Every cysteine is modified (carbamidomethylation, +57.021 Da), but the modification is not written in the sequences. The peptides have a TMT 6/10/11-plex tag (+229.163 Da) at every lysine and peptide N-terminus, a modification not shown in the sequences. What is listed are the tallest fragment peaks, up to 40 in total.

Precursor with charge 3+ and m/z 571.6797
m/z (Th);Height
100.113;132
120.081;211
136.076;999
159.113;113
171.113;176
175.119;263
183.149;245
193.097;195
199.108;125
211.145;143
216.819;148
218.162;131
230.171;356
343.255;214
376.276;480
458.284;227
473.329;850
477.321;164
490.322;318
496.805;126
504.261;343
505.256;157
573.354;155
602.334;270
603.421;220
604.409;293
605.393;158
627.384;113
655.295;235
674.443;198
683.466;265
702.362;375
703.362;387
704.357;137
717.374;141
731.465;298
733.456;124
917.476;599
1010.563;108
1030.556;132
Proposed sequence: SLGDISDIPLPK (90%)
Formula: C72[13C]8H135N15[15N]2O23
Share of listed intensity explained: 29%
Bonds covered: 5 of 11
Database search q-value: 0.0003
Protein: Unk like zinc finger (Unkl, D4A3S7)
Peak labels:
- 230.17: intact tag
- 376.28: y1
- 473.33: y2
- 602.33: b4
- 683.47: y4
- 917.48: b7
- 1030.56: b8

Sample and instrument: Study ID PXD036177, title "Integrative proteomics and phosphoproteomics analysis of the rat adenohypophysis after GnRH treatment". The sample analysed here came from Rattus norvegicus. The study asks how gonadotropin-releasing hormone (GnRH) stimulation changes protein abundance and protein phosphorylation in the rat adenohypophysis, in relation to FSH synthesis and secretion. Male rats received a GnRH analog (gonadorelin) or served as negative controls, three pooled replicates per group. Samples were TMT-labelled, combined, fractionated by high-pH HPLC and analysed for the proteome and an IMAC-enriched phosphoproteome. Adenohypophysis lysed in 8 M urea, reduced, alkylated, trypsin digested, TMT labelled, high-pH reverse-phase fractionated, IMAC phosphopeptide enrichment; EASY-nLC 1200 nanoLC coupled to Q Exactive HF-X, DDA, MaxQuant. Recorded for this sample: material: adenohypophysis; multiplexed conditions: negative control and GnRH (gonadorelin) treated. Protease for the digest: trypsin. Dissociation method: HCD.